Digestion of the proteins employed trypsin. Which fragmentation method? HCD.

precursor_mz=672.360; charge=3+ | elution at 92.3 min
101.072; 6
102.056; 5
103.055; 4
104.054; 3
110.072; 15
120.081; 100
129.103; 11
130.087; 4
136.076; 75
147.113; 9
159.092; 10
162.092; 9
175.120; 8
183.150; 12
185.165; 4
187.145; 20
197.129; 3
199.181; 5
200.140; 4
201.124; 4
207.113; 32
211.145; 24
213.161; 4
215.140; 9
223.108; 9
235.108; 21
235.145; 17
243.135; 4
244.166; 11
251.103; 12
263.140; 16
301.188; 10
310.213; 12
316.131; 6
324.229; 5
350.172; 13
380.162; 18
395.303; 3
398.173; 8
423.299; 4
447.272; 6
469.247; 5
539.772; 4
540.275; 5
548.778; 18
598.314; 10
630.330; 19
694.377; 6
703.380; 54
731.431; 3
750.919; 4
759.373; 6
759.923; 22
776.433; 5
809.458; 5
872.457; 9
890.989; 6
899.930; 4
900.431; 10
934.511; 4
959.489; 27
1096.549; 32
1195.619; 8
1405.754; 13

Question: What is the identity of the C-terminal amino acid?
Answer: K, lysine.

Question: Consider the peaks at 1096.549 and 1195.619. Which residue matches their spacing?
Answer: Peak-to-peak difference 99.070; matches valine (V), residue mass 99.068.

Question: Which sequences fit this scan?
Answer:
1. FSYVLPLVHSLEPTMGPK	almost certain, 99%

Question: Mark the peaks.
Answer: imm. E (102.056), imm. M (104.054), imm. H (110.072), imm. F (120.081), y1-H2O (129.103), y1-NH3 (130.087), imm. Y (136.076), y1 (147.113), internal LP-CO (183.150), internal VL-CO (185.165), internal SL (201.124), a2 (207.113), internal LP (211.145), internal VL (213.161), internal LE-CO (215.140), internal SY-CO (223.108), b2 (235.108), internal YV-CO (235.145), internal LE (243.135), y2 (244.166), internal SY (251.103), internal YV (263.140), y3 (301.188), internal VLP (310.213), internal LPL (324.229), internal SYV (350.172), b3-H2O (380.162), b3 (398.173), internal VLPL (423.299), internal PLVH (447.272), y10-H2O²⁺ (539.772), y10-H2O²⁺ iso1 (540.275), y10²⁺ (548.778), y11²⁺ (598.314), y6 (630.330), y13-H2O²⁺ (694.377), y13²⁺ (703.380), y14-H2O²⁺ (750.919), y7 (759.373), y14²⁺ (759.923), y15²⁺ (809.458), y8 (872.457), y16²⁺ (890.989), y17²⁺ (934.511), y9 (959.489), y10 (1096.549), y11 (1195.619), y13 (1405.754)

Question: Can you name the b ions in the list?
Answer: b2 and b3.

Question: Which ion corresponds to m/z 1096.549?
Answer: The peak at m/z 1096.549 is the ion y10, which here means the last 10 residues (HSLEPTMGPK), charge 1+.

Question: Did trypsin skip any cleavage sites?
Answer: There are none.